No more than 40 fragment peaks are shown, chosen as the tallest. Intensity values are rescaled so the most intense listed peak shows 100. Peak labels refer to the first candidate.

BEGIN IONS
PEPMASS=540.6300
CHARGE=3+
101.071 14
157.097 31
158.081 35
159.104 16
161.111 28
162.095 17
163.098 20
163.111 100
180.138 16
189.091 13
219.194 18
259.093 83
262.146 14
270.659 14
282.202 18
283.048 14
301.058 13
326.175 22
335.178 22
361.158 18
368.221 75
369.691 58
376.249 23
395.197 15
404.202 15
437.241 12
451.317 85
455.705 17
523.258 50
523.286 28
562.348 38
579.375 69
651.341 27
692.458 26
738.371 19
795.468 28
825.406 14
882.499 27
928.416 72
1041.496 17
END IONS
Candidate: unknown

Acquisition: The biological material was derived from Phaeodactylum tricornutum. Experimental condition: material: cells; fraction: fraction 4. Acquired on LTQ Orbitrap Velos.